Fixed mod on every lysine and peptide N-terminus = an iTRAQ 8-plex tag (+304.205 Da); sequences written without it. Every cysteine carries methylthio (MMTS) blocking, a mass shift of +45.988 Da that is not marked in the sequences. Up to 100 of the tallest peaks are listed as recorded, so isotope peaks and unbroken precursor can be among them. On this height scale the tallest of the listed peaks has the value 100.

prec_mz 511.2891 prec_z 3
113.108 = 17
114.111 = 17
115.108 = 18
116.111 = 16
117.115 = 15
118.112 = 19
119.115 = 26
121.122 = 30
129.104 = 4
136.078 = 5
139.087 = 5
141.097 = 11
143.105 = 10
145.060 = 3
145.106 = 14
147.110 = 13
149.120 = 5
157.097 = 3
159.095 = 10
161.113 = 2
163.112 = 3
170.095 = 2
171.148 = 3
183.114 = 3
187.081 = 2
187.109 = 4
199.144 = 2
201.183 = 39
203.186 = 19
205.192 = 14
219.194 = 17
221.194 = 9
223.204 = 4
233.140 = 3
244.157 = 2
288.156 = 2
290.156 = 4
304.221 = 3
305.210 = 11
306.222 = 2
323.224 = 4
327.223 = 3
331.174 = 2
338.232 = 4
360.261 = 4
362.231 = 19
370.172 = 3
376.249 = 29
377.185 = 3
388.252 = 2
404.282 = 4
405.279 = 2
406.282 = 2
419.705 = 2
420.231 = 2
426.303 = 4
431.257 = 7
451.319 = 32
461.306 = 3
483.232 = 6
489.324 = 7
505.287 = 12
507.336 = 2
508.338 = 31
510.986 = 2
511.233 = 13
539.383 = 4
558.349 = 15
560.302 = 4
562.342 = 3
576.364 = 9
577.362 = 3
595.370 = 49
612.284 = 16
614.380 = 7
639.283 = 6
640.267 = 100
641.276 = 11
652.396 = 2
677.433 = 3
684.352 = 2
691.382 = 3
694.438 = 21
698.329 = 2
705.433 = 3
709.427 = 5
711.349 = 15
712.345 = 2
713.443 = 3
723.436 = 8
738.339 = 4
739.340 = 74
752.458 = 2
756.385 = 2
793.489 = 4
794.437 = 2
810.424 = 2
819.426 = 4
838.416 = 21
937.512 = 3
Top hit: GCEVVVSGK (99%)
Modified residues: only the fixed ones
Molecular formula: C51[13C]14H114N16[15N]2O19S2
Explained intensity: 59%
Bond coverage: 7 of 8
Precursor neutral mass: 1530.845 Da
Order not shown by the fragments: C2-E3
Fragment assignments: 451.319 y1+, 508.338 y2+, 595.370 y3+, 694.438 y4+, 362.231 b1+, 640.267 b3+, 739.340 b4+, 838.416 b5+, 577.362 y3-H2O+, 388.252 y5-H2O++, 483.232 a2+, 612.284 a3+, 711.349 a4+, 505.287 prec-H2O+++, 145.060 internal-SG, 171.148 internal-VV-CO, 187.109 internal-VS, 199.144 internal-VV, 305.210 whole tag, 113.108 tag reporter, 114.111 tag reporter, 115.108 tag reporter, 116.111 tag reporter, 117.115 tag reporter, 118.112 tag reporter, 119.115 tag reporter, 121.122 tag reporter, 641.276 b3+ 13C

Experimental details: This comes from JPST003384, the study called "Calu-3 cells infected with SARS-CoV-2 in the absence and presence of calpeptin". Sample source (organism): Homo sapiens. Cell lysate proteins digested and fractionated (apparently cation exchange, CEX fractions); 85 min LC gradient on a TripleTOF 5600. The sample: strain: Calu-3; material: cells. The protein sample was treated with trypsin for digestion. Mass spectrometer: TripleTOF 5600.